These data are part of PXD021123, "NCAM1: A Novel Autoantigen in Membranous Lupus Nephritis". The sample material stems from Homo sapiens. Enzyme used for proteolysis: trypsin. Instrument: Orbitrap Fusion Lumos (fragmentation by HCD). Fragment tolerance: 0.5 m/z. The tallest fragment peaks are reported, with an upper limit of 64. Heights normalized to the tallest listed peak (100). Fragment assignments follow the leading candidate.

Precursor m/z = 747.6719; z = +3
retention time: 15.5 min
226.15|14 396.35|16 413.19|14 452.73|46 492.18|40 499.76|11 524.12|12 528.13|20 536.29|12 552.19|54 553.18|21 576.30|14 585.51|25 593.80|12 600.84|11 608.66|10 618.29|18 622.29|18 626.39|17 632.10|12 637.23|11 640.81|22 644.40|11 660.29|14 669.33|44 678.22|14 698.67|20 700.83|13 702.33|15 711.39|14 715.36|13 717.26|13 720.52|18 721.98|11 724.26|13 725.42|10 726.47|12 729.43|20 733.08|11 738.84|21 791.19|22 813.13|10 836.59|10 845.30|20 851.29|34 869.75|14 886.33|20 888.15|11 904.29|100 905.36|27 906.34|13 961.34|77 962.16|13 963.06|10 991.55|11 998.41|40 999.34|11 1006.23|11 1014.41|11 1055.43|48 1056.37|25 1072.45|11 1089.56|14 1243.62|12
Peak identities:
m/z 904.29: y8
m/z 961.34: y9
m/z 552.19: b6
m/z 1055.43: b11
m/z 452.73: y8^2+
m/z 669.33: b14^2+
m/z 998.41: b10
m/z 492.18: y4
m/z 851.29: b9
m/z 905.36: y8 13C
m/z 1056.37: b11 13C
m/z 640.81: b13^2+
m/z 791.19: y7
m/z 553.18: b6 13C
m/z 528.13: b11^2+
m/z 886.33: y8-H2O
m/z 845.30: y16^2+
m/z 622.29: y12^2+
m/z 396.35: y7^2+
m/z 660.29: b14-H2O^2+ or y6-H2O
m/z 678.22: y6
m/z 962.16: y9 13C
m/z 1243.62: y12
m/z 593.80: y11^2+
m/z 637.23: a7
m/z 999.34: b10 13C
m/z 499.76: b10^2+
m/z 1014.41: y20^2+
Peptide: RGPP[Oxidation]GAP[Oxidation]GEM[Oxidation]GPQGP[Oxidation]P[Oxidation]GEP[Oxidation]GFR [fair, 65%]